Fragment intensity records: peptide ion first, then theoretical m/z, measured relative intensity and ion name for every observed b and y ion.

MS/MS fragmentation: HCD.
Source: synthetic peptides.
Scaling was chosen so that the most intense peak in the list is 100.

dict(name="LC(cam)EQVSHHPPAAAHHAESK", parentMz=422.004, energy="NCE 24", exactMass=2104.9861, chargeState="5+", mz_array=np.array([147.11,234.14,274.12,286.15,372.52,390.19,403.16,418.21,425.71,434.22,461.23,463.90,492.91,496.22,509.76,525.93,531.22,558.28,571.28,626.81,699.83,708.34]), intensity_array=np.array([12,35,33,48,81,8,10,16,9,22,23,22,55,16,36,25,25,100,12,22,14,7]), label=["y1+","y2+","b2+","y5++","y11+++","y7++","b3+","y12+++","y8++","y4+","y9++","y13+++","y14+++","b8++","y10++","y15+++","b4+","y11++","y5+","y12++","b13++","y6+"])

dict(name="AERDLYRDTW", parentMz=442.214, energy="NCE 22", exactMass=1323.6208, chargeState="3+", mz_array=np.array([205.10,236.61,293.15,427.21,452.74,472.22,510.25,560.77,562.78,577.27,585.30,627.30,740.34]), intensity_array=np.array([25,7,2,37,5,7,20,100,12,15,9,8,14]), label=["y1+","b4++","b5++","y6++","b7++","b4+","b8++","b9++","y8++","y4+","b5+","y9++","y5+"])

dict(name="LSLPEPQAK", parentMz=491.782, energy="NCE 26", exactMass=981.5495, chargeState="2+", mz_array=np.array([147.11,201.12,218.15,314.21,335.18,391.72,443.26,540.30,572.30,669.36,782.44,869.47]), intensity_array=np.array([5,18,1,2,34,33,15,1,3,100,11,10]), label=["y1+","b2+","y2+","b3+","y6++","y7++","y4+","b5+","y5+","y6+","y7+","y8+"])

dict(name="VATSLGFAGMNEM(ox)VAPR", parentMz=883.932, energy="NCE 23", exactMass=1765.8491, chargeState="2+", mz_array=np.array([272.17,343.21,472.28,676.37,718.36,747.40,798.88,832.40,963.44,1020.46,1091.50,1238.57,1295.59,1495.69,1495.70]), intensity_array=np.array([54,18,11,14,13,14,13,9,13,100,46,14,79,13,13]), label=["y2+","y3+","b5+","b7+","y6+","b8+","y15++","y7+","y8+","y9+","y10+","y11+","y12+","b15+","y14+"])